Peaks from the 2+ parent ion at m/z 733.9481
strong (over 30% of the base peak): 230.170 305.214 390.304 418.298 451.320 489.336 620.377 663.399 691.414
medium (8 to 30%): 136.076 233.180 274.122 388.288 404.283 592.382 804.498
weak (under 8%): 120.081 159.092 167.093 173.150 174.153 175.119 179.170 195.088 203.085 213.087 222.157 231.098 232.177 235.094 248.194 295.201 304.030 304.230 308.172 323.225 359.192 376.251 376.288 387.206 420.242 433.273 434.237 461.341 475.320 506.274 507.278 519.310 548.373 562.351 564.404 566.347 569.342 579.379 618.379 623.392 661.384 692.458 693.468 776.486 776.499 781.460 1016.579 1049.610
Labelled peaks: y1 at 451.320 | y2 at 566.347 | y3 at 663.399 | y4 at 776.486 | b1 at 418.298 | b2 at 489.336 | b3 at 620.377 | b4 at 691.414 | b5 at 804.498 | b7 at 1016.579 | a1 at 390.304 | a2 at 461.341 | a3 at 592.382 | a5 at 776.499 | internal-AM at 203.085 | internal-PD at 213.087 | internal-AMA at 274.122 | internal-AMAI at 387.206 | cleaved tag at 305.214
Assignment: [+304.2071]-LAMAIPDK[+304.2071]
Chance of being right: 99%
Other contenders: none found
Modified residues: a TMTpro tag on the N-terminus and a TMTpro tag on K8 | Molecular formula: C54[13C]14H117N11[15N]4O17S | Calculated monoisotopic mass: 1465.8824 Da | Share of listed intensity explained: 72% | Backbone bonds with an ion: 7 of 7 | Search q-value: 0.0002 | Precursor neutral mass: 1465.882 Da | Order not fixed by the main ion series: none

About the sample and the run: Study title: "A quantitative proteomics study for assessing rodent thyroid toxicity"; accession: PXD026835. Species: Rattus norvegicus. Experimental condition: strain: Wistar (RjHan:WI), male; material: liver; fraction: 1. Cleaved with trypsin. Acquired on Q Exactive HF with HCD.